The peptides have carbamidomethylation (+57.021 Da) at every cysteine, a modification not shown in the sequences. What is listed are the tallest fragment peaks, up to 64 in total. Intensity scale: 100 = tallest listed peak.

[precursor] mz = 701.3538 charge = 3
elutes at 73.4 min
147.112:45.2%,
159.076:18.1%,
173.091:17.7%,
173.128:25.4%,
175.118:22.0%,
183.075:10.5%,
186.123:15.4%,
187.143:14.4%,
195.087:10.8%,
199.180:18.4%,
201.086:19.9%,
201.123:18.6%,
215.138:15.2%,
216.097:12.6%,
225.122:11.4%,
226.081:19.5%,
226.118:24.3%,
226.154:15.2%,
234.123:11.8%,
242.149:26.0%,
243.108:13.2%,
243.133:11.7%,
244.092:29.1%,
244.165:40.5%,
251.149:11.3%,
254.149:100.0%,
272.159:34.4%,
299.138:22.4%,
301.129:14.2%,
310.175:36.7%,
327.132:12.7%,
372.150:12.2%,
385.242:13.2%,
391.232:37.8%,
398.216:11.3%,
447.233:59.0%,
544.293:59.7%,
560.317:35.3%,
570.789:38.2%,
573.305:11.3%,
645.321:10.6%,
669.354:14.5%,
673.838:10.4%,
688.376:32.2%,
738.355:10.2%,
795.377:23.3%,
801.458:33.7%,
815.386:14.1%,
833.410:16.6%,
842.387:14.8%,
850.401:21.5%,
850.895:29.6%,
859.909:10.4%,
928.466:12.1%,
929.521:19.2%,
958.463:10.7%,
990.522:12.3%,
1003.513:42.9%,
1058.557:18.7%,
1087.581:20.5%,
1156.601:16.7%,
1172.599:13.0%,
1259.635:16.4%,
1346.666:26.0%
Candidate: ASLLQNESSNEQLQIHYK, secure
Modifications: none; Formula: C90H144N26O32; Monoisotopic mass: 2101.0440 Da; Matched intensity: 57%; Cleavages seen: 16 of 17; Protein: COP9 signalosome complex subunit 4 (COPS4, A0A671WMK1); Organism: Sparus aurata; Neutral mass: 2101.040 Da; Stretches of unproven order: A1-S2
Matched peaks:
147.112 y_1
310.175 y_2
447.233 y_3
560.317 y_4
688.376 y_5
801.458 y_6
929.521 y_7
1058.557 y_8
1172.599 y_9
1259.635 y_10
1346.666 y_11
673.838 y_11++
738.355 y_12++
795.377 y_13++
159.076 b_2
272.159 b_3
385.242 b_4
850.401 y_14-H2O++
850.895 y_14-NH3++
254.149 b_3-H2O
244.165 a_3
173.128 internal SL-CO
201.123 internal SL
216.097 internal NE-CO
226.081 internal NE-H2O
242.149 internal LQ
243.108 internal QN
244.092 internal NE
251.149 internal IH
301.129 internal HY
372.150 internal QNE

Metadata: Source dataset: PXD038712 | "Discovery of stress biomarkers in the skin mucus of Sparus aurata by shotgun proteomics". Sample source (organism): Sparus aurata. Sample conditions: material: skin mucus; treatment: hypoxia. Digestion was done with trypsin. Note that the instrument was Q Exactive.